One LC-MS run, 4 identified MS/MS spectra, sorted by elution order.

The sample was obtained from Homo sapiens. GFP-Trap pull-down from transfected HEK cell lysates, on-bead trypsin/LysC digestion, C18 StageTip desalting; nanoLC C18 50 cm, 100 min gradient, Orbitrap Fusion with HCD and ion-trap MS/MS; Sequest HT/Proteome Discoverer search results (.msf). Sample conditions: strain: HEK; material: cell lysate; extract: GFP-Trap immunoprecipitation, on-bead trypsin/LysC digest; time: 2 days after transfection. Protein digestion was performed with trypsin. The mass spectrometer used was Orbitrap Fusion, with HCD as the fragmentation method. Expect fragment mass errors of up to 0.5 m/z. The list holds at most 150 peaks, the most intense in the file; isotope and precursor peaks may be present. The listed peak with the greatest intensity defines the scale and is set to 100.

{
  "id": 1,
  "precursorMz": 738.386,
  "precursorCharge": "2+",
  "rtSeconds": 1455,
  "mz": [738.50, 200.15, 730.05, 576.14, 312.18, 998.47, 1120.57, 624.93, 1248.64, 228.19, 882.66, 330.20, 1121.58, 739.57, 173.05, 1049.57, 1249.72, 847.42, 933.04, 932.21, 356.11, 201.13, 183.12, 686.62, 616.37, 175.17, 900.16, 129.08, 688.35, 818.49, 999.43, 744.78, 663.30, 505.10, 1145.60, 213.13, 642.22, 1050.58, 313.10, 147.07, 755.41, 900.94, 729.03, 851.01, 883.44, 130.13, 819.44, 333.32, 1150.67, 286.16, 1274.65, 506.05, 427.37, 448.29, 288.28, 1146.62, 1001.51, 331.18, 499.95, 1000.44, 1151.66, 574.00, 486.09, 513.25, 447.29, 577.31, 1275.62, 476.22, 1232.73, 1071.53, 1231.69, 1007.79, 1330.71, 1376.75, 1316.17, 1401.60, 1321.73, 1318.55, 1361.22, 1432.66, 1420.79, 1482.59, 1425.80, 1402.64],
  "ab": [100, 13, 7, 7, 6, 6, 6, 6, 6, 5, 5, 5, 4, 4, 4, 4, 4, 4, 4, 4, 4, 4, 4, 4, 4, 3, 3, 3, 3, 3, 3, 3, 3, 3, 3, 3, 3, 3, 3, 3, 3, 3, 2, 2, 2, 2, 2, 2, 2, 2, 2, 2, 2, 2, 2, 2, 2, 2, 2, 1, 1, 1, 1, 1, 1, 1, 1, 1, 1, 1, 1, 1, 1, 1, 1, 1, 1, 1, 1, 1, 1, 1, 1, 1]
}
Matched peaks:
175.17: y1
576.14: y5
818.49: y7
1049.57: y9
1120.57: y10
1248.64: y11
624.93: y11++
228.19: b2
356.11: b3
427.37: b4
1231.69: y11-NH3
513.25: b5-NH3
200.15: a2
1071.53: a10
577.31: y5 13C
819.44: y7 13C
1050.58: y9 13C
1121.58: y10 13C
1249.72: y11 13C
Assignment: NIQACKELAQTTR
Est. probability: 0.90
Competing matches: none

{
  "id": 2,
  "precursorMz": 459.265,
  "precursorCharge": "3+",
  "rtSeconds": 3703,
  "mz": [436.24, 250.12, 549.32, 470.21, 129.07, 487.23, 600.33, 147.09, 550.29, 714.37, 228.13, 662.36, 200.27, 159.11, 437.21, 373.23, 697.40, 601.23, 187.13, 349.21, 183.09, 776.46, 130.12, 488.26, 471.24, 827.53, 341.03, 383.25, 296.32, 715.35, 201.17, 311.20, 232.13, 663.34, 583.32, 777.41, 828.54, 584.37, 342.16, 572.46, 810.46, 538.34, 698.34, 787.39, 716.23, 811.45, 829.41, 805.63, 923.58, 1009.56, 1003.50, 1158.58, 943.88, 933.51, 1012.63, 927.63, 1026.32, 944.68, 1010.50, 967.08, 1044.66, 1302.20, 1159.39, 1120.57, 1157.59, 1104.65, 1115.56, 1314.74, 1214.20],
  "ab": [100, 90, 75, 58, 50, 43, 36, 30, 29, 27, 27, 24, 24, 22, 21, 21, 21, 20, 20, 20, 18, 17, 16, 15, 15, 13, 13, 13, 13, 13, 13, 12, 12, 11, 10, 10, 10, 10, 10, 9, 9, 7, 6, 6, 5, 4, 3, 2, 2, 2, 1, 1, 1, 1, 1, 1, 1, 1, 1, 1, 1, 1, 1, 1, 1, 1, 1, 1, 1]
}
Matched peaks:
147.09: y1
250.12: y2
349.21: y3
436.24: y4
549.32: y5
662.36: y6
776.46: y7
373.23: b3
187.13: b3++
487.23: b4
600.33: b5
714.37: b6
827.53: b7
129.07: y1-H2O
470.21: b4-NH3
583.32: b5-NH3
697.40: b6-NH3
810.46: b7-NH3
232.13: a2 or y2-H2O
437.21: y4 13C
471.24: b4-NH3 13C
488.26: b4 13C
550.29: y5 13C
663.34: y6 13C
698.34: b6-NH3 13C
715.35: b6 13C
777.41: y7 13C
811.45: b7-NH3 13C
Assignment: KMININILSVCK
Est. probability: 0.90
Competing matches: none

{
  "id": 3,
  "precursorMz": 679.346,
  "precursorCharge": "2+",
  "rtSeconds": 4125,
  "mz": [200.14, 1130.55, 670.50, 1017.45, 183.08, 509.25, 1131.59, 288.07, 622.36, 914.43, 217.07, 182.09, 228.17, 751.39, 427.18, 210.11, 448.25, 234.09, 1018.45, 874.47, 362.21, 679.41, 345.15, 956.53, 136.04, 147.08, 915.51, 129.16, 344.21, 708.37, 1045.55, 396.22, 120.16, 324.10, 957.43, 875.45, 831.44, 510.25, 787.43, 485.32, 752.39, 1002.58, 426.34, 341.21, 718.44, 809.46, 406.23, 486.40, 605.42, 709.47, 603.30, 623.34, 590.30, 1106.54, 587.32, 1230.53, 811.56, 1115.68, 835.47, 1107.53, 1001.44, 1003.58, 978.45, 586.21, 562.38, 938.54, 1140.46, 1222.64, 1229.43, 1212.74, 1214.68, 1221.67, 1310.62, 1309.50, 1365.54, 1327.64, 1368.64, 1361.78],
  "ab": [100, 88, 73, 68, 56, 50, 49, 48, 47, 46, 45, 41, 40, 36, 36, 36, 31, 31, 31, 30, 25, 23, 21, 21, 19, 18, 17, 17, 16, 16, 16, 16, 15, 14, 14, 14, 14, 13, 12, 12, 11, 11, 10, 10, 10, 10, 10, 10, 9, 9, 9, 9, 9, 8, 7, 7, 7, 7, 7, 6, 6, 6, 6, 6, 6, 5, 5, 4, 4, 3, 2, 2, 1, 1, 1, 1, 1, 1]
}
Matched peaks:
147.08: y1
234.09: y2
362.21: y3
509.25: y4
622.36: y5
751.39: y6
914.43: y7
1017.45: y8
1130.55: y9
228.17: b2
341.21: b3
129.16: y1-H2O
217.07: y2-NH3
344.21: y3-H2O
345.15: y3-NH3
605.42: y5-NH3
210.11: b2-H2O
324.10: b3-NH3
426.34: b4-H2O
427.18: b4-NH3
590.30: b5-NH3
831.44: b7-H2O
978.45: b8-H2O
1106.54: b9-H2O
200.14: a2
708.37: a6
670.50: parent-H2O++
120.16: immonium F
136.04: immonium Y
510.25: y4 13C
623.34: y5 13C
752.39: y6 13C
915.51: y7 13C
1018.45: y8 13C
1131.59: y9 13C
Assignment: QVLCYELFQSK
Est. probability: 0.90
Competing matches: none

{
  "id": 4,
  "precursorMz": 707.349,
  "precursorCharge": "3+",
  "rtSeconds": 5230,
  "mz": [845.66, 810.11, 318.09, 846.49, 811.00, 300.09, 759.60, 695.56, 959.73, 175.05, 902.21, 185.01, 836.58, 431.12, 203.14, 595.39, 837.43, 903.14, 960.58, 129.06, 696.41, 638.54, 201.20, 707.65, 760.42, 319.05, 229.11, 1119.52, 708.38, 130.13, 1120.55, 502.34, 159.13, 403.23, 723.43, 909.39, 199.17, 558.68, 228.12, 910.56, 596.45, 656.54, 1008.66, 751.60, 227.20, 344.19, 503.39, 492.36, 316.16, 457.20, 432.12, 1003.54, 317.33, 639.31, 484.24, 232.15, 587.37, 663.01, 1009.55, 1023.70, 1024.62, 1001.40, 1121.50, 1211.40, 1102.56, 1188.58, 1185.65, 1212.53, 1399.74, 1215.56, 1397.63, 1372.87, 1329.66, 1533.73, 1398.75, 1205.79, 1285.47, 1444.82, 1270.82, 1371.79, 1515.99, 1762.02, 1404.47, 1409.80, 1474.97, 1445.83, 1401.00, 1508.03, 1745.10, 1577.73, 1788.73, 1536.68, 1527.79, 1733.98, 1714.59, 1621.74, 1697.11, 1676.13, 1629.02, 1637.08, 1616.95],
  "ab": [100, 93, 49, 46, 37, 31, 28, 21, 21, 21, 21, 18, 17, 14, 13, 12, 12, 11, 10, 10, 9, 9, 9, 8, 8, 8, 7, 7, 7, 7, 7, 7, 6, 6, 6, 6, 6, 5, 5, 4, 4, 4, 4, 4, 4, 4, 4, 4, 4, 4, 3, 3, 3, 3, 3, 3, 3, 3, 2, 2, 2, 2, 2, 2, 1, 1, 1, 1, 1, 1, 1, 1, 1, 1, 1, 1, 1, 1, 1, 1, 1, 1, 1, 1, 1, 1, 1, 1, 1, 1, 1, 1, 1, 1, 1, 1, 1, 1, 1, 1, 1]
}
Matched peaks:
175.05: y1
232.15: y2
492.36: y4
595.39: y5
723.43: y6
909.39: y7
1119.52: y9
638.54: y10++
695.56: y11++
759.60: y12++
810.11: y13++
845.66: y14++
902.21: y15++
959.73: y16++
203.14: b2
318.09: b3
431.12: b4
502.34: b5
1001.40: b9
836.58: y14-H2O++
185.01: b2-H2O
300.09: b3-H2O
484.24: b5-H2O
403.23: a4
159.13: immonium W
432.12: b4 13C
596.45: y5 13C
910.56: y7 13C
Assignment: DSDLATQNRPLWQCFLGR
Est. probability: 0.90
Competing matches: none